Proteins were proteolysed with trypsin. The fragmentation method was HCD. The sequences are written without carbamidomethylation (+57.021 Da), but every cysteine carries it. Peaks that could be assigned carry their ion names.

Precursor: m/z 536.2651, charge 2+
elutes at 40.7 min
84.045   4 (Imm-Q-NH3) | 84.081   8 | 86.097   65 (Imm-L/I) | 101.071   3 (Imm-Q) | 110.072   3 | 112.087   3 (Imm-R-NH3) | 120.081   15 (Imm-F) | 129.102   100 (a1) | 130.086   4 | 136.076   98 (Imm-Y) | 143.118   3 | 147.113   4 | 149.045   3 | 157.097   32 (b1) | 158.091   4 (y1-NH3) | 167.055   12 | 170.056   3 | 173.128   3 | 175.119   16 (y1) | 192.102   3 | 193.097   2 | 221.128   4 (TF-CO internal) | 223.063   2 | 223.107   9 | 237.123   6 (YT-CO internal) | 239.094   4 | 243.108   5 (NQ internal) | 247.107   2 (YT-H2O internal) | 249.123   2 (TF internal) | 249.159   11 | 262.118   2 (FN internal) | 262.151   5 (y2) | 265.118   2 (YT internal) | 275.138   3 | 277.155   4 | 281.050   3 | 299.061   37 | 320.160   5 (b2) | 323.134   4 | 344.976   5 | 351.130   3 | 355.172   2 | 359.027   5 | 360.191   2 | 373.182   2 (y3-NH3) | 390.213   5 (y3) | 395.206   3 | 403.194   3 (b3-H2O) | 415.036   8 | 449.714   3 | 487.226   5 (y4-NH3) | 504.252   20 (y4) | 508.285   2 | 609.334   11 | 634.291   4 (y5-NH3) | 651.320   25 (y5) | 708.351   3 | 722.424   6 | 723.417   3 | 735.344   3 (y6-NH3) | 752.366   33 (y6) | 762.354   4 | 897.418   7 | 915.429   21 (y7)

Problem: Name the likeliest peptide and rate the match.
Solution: {"[Carbamyl]-IYTFNQSR": "confident"}

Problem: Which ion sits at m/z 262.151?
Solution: Peak m/z 262.151 -> y2: the last 2 residues (SR), charge 1+.